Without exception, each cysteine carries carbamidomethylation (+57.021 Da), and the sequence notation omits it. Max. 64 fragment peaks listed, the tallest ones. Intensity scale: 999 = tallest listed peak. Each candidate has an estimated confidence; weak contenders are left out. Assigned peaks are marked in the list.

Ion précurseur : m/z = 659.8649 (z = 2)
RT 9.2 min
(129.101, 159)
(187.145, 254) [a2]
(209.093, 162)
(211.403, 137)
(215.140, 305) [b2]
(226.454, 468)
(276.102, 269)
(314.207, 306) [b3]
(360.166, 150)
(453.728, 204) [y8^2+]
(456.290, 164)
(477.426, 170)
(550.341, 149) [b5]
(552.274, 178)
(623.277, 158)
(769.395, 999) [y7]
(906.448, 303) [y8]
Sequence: TLVVHPASTTHR
Estimated probability: 90%
Mods: none
Chemical formula: C57H95N19O17
Theoretical neutral mass: 1317.7153 Da
Explained intensity: 56%
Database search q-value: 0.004
Neutral mass: 1317.715 Da
Residues the ladder does not order: T1-L2, P6-R12

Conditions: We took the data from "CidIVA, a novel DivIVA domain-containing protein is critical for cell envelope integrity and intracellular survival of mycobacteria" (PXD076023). Recorded for this sample: organism: Mycobacterium smegmatis; material: cell lysate immunoprecipitate; treatment: anti-FLAG pull-down; time: 12 h growth. Proteins were cut into peptides with trypsin. MS instrument: orbitrap | fragmentation: HCD.